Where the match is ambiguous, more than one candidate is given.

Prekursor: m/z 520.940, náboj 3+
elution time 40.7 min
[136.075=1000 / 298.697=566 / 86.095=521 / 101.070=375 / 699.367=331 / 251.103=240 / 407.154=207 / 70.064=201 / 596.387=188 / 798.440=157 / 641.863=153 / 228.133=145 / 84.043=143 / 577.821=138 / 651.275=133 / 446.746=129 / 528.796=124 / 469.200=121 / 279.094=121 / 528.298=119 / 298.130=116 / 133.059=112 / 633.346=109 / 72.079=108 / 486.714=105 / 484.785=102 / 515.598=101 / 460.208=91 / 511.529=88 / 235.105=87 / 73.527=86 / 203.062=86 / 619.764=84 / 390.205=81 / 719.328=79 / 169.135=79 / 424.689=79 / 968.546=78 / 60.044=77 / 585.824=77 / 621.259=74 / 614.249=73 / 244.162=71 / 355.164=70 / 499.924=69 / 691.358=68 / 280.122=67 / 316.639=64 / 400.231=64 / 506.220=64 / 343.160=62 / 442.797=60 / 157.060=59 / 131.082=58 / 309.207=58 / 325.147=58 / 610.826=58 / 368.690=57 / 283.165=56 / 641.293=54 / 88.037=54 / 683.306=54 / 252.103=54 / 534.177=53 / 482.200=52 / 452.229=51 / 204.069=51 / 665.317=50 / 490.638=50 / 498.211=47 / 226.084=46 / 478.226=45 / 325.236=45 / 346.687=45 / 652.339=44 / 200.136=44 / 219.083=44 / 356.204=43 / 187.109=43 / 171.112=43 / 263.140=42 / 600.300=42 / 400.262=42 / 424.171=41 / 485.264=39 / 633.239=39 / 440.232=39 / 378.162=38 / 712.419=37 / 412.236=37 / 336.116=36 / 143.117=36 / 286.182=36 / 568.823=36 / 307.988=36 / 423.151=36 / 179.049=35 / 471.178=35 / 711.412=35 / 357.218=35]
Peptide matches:
1. YDQVSGISDPVRPK (near certain, 99%)
Chemical formula: C68H109N19O23
Monoisotopic mass: 1559.7944 Da
Protein match: Signal peptidase (sec11, I3R0I7)
Position in protein: 186-199
Organism: Haloferax mediterranei
Measured neutral mass: 1559.798 Da
Residues the ladder does not order: G6-I7, P10-V11, P13-K14
What each peak is: 244.162 [y2] | 400.262 [y3] | 596.387 [y5] | 298.697 [y5^2+] | 711.412 [y6] | 356.204 [y6^2+] | 798.440 [y7] | 968.546 [y9] | 484.785 [y9^2+] | 528.298 [y10^2+] | 577.821 [y11^2+] | 641.863 [y12^2+] | 699.367 [y13^2+] | 279.094 [b2] | 407.154 [b3] | 506.220 [b4] | 568.823 [y11-18^2+] | 633.346 [y12-17^2+] | 633.239 [b6-17] | 251.103 [a2] | 478.226 [a4] | 143.117 [GI-28 internal] | 171.112 [GI internal] | 228.133 [QV internal] | 343.160 [DQV internal] | 60.044 [S immonium] | 70.064 [P immonium] | 72.079 [V immonium] | 84.043 [Q-17 immonium] | 86.095 [L/I immonium] | 88.037 [D immonium] | 101.070 [Q immonium] | 136.075 [Y immonium] | 528.796 [y10^2+ 13C]

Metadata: The biological material was derived from Haloferax mediterranei ATCC 33500. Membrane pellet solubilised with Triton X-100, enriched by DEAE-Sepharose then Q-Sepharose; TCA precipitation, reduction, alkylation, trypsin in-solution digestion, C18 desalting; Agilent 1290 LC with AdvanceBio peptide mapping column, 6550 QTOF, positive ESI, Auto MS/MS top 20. Recorded for this sample: strain: R-4 (ATCC 33500); material: membrane fraction (detergent micelles); genotype: wild type; treatment: anaerobic with 50 mM nitrate (denitrifying); time: 6 days anaerobic incubation; medium: 20% salt water with 0.5% yeast extract; extract: Triton X-100 solubilised membrane proteins; method: reversed-phase peptide LC, positive ESI QTOF, Auto MS/MS. Protease for the digest: trypsin. Method used for fragmentation: CID.